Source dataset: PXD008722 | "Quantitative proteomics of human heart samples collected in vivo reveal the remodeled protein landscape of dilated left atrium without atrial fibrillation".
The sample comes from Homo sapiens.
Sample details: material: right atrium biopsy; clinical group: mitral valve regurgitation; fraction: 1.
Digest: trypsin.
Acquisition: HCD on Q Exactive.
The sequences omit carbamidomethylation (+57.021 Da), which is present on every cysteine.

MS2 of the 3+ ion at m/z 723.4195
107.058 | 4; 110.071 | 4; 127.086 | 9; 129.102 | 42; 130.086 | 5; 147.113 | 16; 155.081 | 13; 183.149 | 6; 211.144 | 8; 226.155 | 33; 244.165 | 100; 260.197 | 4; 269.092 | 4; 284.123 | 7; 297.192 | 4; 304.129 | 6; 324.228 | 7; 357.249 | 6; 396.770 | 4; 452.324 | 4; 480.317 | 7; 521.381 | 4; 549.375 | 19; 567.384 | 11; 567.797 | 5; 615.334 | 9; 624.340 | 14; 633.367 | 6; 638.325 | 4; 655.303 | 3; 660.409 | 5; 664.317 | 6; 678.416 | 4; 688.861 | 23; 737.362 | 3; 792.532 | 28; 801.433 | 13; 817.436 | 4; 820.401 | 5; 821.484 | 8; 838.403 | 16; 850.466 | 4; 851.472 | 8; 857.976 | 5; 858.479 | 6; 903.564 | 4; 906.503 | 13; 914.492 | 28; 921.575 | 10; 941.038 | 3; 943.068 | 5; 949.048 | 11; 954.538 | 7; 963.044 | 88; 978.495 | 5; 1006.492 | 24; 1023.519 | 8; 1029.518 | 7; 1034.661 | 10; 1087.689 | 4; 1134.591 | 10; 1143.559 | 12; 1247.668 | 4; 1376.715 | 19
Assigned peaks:
ion	m/z
y1 +K	147.113
y2 +P	244.165
y3 +I	357.249
y5 +PI	567.384
y7 +PK	792.532
y7++	396.770
y8 +E	921.575
y9 +L	1034.661
y17++	943.068
b2 +GP	155.081
b3 +E	284.123
b7	737.362
b8 +T	838.403
b10 +PA	1006.492
b11 +K	1134.591
b11++	567.797
b12 +L	1247.668
b12++	624.340
b13 +E	1376.715
b13++	688.861
b15++ +PK	801.433
b17++ +PI	906.503
b18++ +I	963.044
y1-H2O	129.102
y1-NH3	130.086
y2-H2O	226.155
y4-H2O	452.324
y8-H2O	903.564
b8-H2O	820.401
b12-H2O++	615.334
b18-NH3++	954.538
a2	127.086
a10	978.495
int. PI-CO	183.149
int. PI	211.144
int. PAK	297.192
int. PII	324.228
int. PKPII	549.375
Peptide call: GPEPARETPAKLEPKPIIPK - 0.99
PTMs: none | Monoisotopic mass: 2167.2365 Da | Precursor error: +0.1 ppm | Matched intensity: 78% | Protein: Junctophilin-2 (JPH2, Q9BR39) | Location: 611-630 | Protein's organism: Homo sapiens | Precursor neutral mass: 2167.237 Da